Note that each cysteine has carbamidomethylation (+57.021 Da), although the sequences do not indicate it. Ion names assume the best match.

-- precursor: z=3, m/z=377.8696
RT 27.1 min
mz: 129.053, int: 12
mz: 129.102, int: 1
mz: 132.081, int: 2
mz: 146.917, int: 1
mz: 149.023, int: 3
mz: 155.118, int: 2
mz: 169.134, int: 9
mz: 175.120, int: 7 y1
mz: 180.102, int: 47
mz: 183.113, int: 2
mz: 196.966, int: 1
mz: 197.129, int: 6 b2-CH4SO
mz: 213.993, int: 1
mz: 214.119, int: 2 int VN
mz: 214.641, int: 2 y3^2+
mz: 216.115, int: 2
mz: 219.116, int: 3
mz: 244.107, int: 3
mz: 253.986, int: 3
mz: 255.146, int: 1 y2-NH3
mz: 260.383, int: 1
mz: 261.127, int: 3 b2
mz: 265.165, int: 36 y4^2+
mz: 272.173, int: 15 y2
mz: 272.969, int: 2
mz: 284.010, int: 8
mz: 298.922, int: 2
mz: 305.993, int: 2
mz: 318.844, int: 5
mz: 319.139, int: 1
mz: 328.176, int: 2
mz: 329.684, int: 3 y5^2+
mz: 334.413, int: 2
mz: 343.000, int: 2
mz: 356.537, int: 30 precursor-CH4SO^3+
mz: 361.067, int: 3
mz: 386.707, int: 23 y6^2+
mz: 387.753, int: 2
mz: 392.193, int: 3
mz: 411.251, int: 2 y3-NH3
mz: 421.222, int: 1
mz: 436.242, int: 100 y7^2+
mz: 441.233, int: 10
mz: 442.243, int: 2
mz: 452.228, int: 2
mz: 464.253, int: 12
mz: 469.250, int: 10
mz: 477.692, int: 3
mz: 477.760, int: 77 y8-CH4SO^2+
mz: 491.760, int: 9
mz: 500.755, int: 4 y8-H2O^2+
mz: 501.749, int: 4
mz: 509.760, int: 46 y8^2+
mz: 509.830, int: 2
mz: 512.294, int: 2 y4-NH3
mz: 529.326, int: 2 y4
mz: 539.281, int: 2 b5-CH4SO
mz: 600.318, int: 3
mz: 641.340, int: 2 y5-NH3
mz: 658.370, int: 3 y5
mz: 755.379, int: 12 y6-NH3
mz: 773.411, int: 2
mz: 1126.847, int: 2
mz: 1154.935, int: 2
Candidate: LM(+15.99)VNETRPR (high)
Precursor error: +0.3 ppm
Matched intensity: 66%
From protein: Diphthine methyltransferase (DPH7, Q9BTV6)
Location: 176-184
Taxon: Homo sapiens

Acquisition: The specimen is from Homo sapiens. Spectra were acquired by HCD fragmentation.